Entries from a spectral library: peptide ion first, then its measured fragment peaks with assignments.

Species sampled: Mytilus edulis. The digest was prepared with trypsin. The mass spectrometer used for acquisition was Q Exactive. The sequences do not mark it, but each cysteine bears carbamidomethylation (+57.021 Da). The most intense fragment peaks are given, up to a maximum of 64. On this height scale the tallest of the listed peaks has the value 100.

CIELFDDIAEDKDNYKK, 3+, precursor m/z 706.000
1600.748: 4% (y13)
1455.654: 4%
1453.679: 8% (y12)
1338.656: 7% (y11)
1223.622: 7% (y10)
1110.539: 33% (y9)
1093.520: 4% (y9-NH3)
1092.527: 4% (y9-H2O)
1049.443: 3%
1039.500: 15% (y8)
1022.483: 3% (y8-NH3)
1021.490: 3% (y8-H2O)
964.433: 6%
922.435: 10% (y15^2 isotope)
921.935: 7% (y15^2)
913.429: 6% (y15-NH3^2)
912.933: 5% (y15-H2O^2)
910.463: 10% (y7)
893.405: 6%
876.365: 3%
857.912: 6% (y14^2 isotope)
857.417: 4% (y14^2)
836.333: 5%
801.378: 9% (y13^2 isotope)
800.872: 7% (y13^2)
795.433: 10% (y6)
764.350: 3%
727.341: 4% (y12^2)
673.280: 3%
669.827: 4% (y11^2)
667.337: 7% (y5)
649.322: 3% (y5-H2O)
620.243: 5%
602.242: 6%
555.771: 4% (y9^2)
552.314: 9% (y4)
516.245: 4% (b4)
491.210: 6% (LFDD internal)
463.217: 3%
403.163: 16% (b3)
386.137: 3%
378.128: 22% (FDD internal)
372.188: 3%
344.145: 4% (DDI internal)
275.206: 6% (y2)
274.121: 18% (b2)
263.102: 6% (FD internal)
261.158: 3% (LF internal)
257.094: 3%
246.126: 100% (a2)
244.131: 4%
243.133: 10% (IE internal)
235.107: 3% (FD-CO internal)
233.164: 5% (LF-CO internal)
229.099: 12%
228.115: 5%
215.138: 17% (IE-CO internal)
201.122: 5%
201.105: 10%
197.127: 3%
183.112: 3%
161.037: 11%
155.117: 7%
147.112: 6% (y1)
Match probability: 0.99

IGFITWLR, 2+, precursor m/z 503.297
892.505: 30% (y7)
835.481: 9% (y6)
688.407: 14% (y5)
603.760: 2%
575.331: 29% (y4)
531.309: 3%
451.029: 3%
401.221: 3% (ITW internal)
400.938: 3%
387.177: 3%
318.181: 3% (b3)
299.061: 9%
233.164: 11%
211.144: 3%
197.128: 3%
191.118: 4%
187.383: 2%
183.111: 3%
180.729: 2%
175.119: 14% (y1)
171.112: 4% (b2)
164.214: 2%
147.113: 10%
145.096: 3%
142.122: 3%
136.075: 4%
130.086: 9%
129.102: 10%
123.080: 2%
120.080: 69% (immonium F)
110.071: 13%
109.065: 2%
102.055: 5%
86.097: 100% (immonium L/I)
84.081: 14%
84.045: 9%
80.265: 2%
76.676: 2%
74.060: 4% (immonium T)
72.081: 19%
70.065: 12%
Match probability: 0.99